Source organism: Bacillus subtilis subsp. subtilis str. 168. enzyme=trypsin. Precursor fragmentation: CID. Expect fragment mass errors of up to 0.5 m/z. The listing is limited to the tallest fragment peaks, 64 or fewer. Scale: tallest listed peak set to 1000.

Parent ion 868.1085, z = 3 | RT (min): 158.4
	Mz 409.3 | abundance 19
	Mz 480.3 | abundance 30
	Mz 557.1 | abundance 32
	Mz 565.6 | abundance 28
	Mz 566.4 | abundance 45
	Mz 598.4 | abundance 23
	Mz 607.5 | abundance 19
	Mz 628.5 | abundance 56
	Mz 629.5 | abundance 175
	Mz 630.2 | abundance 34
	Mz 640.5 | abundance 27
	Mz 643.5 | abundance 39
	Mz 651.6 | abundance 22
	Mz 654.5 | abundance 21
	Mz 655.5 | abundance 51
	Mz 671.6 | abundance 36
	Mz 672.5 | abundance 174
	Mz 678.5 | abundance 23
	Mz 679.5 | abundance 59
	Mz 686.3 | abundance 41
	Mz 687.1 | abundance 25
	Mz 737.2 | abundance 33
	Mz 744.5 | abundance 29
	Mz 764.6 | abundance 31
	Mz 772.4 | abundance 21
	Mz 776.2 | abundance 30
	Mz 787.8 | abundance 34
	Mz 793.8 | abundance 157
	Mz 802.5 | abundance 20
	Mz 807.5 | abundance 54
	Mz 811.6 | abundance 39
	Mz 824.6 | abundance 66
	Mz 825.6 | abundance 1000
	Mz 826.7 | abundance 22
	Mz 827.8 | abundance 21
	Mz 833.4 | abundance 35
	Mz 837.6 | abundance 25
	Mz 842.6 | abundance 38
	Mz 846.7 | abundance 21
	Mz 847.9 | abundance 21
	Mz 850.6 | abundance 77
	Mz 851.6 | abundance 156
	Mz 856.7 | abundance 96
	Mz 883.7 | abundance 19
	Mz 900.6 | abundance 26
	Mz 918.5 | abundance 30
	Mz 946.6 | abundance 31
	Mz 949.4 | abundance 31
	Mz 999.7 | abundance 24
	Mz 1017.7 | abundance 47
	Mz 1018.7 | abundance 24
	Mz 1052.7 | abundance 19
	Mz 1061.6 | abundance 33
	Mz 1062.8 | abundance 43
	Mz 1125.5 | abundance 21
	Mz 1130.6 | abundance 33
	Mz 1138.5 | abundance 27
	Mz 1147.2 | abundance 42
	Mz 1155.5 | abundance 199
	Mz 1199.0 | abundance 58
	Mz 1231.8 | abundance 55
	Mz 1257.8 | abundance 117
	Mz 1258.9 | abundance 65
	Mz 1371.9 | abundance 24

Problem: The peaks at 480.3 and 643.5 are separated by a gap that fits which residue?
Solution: The gap equals 163.2 and corresponds to tyrosine (Y), which has a residue mass of 163.1.

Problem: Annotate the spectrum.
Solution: y21(2+) = 1155.5; y11(2+) = 629.5; y14(2+) = 793.8; y11 = 1257.8; y11 M+1 = 1258.9; b11 = 1231.8; b9 = 1017.7; y5 = 643.5; y9 = 1061.6; y13(2+) = 737.2; b10 = 1130.6; y8 = 946.6; b8 = 918.5; y4 = 480.3; y6 = 744.5; b8-H2O = 900.6; b9 M+1 = 1018.7; y12 = 1371.9; b9-H2O = 999.7; y3 = 409.3

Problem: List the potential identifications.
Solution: {"[Carbamyl]-YSPDSIIVVLTNPVDAMTYAVYK": "85%", "something else": "15%"}